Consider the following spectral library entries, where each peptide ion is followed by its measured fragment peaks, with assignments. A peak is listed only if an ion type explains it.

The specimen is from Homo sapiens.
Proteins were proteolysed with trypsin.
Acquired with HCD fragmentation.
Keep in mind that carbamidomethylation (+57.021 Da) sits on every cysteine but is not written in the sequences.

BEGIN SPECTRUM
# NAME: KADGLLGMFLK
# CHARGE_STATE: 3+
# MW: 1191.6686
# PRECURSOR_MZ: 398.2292
mz: 84.082 rel: 42 assignment: K-17 immonium / mz: 86.097 rel: 100 assignment: L/I immonium /
mz: 120.081 rel: 30 assignment: F immonium / mz: 129.103 rel: 15 assignment: y1-18 /
mz: 130.087 rel: 9 assignment: y1-17 / mz: 147.113 rel: 17 assignment: y1 /
mz: 260.197 rel: 9 assignment: y2 / mz: 336.138 rel: 19 assignment: int GMF /
mz: 372.188 rel: 8 assignment: b4 / mz: 407.270 rel: 10 assignment: y3 /
mz: 457.279 rel: 9 assignment: a5 / mz: 485.273 rel: 30 assignment: b5 /
mz: 595.329 rel: 27 assignment: y5
END SPECTRUM
Reliability: 99%

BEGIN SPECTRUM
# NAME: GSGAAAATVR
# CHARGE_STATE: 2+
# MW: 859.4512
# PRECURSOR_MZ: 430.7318
mz: 60.045 rel: 25 assignment: S immonium / mz: 72.082 rel: 100 assignment: V immonium /
mz: 74.061 rel: 24 assignment: T immonium / mz: 117.066 rel: 19 assignment: a2 /
mz: 145.061 rel: 23 assignment: b2 / mz: 175.119 rel: 50 assignment: y1 /
mz: 184.072 rel: 45 assignment: b3-18 / mz: 202.083 rel: 22 assignment: b3 /
mz: 375.235 rel: 21 assignment: y3 / mz: 446.273 rel: 44 assignment: y4 /
mz: 517.310 rel: 64 assignment: y5 / mz: 588.348 rel: 67 assignment: y6 /
mz: 716.405 rel: 15 assignment: y8
END SPECTRUM
Reliability: 99%

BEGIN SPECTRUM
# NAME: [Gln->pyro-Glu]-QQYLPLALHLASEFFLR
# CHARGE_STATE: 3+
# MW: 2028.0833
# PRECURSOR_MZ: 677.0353
mz: 175.119 rel: 30 assignment: y1 / mz: 183.149 rel: 25 assignment: int LP-28 /
mz: 211.144 rel: 28 assignment: int LP / mz: 240.098 rel: 61 assignment: b2 /
mz: 251.151 rel: 16 assignment: int LH / mz: 282.182 rel: 51 assignment: int PLA /
mz: 322.188 rel: 9 assignment: int ALH / mz: 375.166 rel: 30 assignment: a3 /
mz: 395.265 rel: 13 assignment: int LPLA / mz: 403.161 rel: 100 assignment: b3 /
mz: 435.274 rel: 9 assignment: y3 / mz: 532.327 rel: 23 assignment: int PLALH /
mz: 560.300 rel: 29 assignment: y9^2 / mz: 582.340 rel: 11 assignment: y4 /
mz: 645.408 rel: 16 assignment: int PLALHL / mz: 652.360 rel: 17 assignment: y11^2 /
mz: 708.905 rel: 9 assignment: y12^2 / mz: 757.432 rel: 89 assignment: y13^2 /
mz: 798.418 rel: 29 assignment: y6 / mz: 869.451 rel: 67 assignment: y7 /
mz: 982.538 rel: 60 assignment: y8 / mz: 1119.601 rel: 57 assignment: y9 /
mz: 1232.674 rel: 15 assignment: y10 / mz: 1303.728 rel: 9 assignment: y11 /
mz: 1304.729 rel: 9 assignment: y11 iso1
END SPECTRUM
Reliability: 99%

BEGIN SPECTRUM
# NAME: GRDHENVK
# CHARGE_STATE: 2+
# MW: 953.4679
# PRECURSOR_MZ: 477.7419
mz: 72.082 rel: 20 assignment: V immonium / mz: 84.082 rel: 55 assignment: K-17 immonium /
mz: 110.072 rel: 20 assignment: H immonium / mz: 129.103 rel: 94 assignment: y1-18 /
mz: 130.087 rel: 39 assignment: y1-17 / mz: 147.113 rel: 72 assignment: y1 /
mz: 246.182 rel: 15 assignment: y2 / mz: 298.132 rel: 13 assignment: b5^2 /
mz: 329.158 rel: 14 assignment: b3 / mz: 346.643 rel: 7 assignment: b6-17^2 /
mz: 355.155 rel: 100 assignment: b6^2 / mz: 360.223 rel: 7 assignment: y3 /
mz: 404.688 rel: 17 assignment: b7^2 / mz: 466.219 rel: 13 assignment: b4 /
mz: 468.733 rel: 15 assignment: prec-18^2 / mz: 469.229 rel: 19 assignment: prec-17^2 /
mz: 595.262 rel: 11 assignment: b5 / mz: 709.305 rel: 25 assignment: b6 /
mz: 780.374 rel: 16 assignment: a7 / mz: 808.371 rel: 11 assignment: b7
END SPECTRUM
Reliability: 99%

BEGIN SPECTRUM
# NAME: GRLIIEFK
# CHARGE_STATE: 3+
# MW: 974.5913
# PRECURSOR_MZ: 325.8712
mz: 84.045 rel: 4 assignment: E-18 immonium / mz: 84.082 rel: 15 assignment: K-17 immonium /
mz: 86.097 rel: 100 assignment: L/I immonium / mz: 120.081 rel: 21 assignment: F immonium /
mz: 129.103 rel: 17 assignment: y1-18 / mz: 130.087 rel: 14 assignment: y1-17 /
mz: 147.113 rel: 22 assignment: y1 / mz: 197.104 rel: 7 assignment: b2-17 /
mz: 214.131 rel: 18 assignment: b2 / mz: 217.134 rel: 5 assignment: y5^3 /
mz: 243.135 rel: 5 assignment: int IE / mz: 294.182 rel: 21 assignment: y2 /
mz: 299.220 rel: 8 assignment: a3 / mz: 405.214 rel: 18 assignment: y3-18 /
mz: 412.305 rel: 14 assignment: a4 / mz: 423.225 rel: 5 assignment: y3 /
mz: 440.299 rel: 24 assignment: b4 / mz: 536.309 rel: 6 assignment: y4
END SPECTRUM
Reliability: 99%